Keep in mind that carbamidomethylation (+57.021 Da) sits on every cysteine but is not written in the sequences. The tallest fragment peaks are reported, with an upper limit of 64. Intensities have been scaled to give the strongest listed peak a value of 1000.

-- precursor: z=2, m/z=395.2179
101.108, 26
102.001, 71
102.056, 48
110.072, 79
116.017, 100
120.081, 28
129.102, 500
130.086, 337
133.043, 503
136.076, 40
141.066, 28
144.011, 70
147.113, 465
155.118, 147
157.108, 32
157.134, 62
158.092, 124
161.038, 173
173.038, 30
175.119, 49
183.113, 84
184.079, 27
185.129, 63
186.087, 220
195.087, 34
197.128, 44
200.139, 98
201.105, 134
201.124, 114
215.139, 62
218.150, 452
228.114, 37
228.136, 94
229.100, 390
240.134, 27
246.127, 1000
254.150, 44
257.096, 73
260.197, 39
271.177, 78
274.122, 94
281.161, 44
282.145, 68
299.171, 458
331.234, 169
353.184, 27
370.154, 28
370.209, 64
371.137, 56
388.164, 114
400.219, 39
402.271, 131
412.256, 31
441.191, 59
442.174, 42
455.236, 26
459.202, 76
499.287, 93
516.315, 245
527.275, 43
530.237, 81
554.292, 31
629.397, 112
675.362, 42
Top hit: CLNALAK
Certainty: 99%
Modifications: only the fixed ones
Precursor error: -0.3 ppm
Backbone bonds with an ion: 6 of 6
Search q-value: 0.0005
Precursor neutral mass: 788.421 Da
Termini: one end was not made by the enzyme
What each peak is:
246.13: a2
133.04: a1
129.10: y1-H2O
147.11: y1
299.17: LNA internal
218.15: y2
130.09: y1-NH3
516.32: y5
186.09: NA internal
331.23: y3
402.27: y4
158.09: NA-CO internal
201.12: y2-NH3
388.16: b3
629.40: y6
200.14: y2-H2O
228.14: LN internal
274.12: b2
499.29: y5-NH3
459.20: b4
370.21: NALA internal
185.13: AL internal
157.13: AL-CO internal
441.19: b4-H2O
371.14: b3-NH3
442.17: b4-NH3
412.26: LNAL internal
370.15: b3-H2O
101.11: imm. K

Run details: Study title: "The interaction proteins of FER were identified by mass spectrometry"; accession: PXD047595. The sample was obtained from Arabidopsis thaliana. Recorded for this sample: genotype: FER-GFP transgenic; treatment: FER-GFP pull-down. The peptides come from proteins digested with trypsin. MS/MS on Q Exactive Plus, fragmentation by HCD.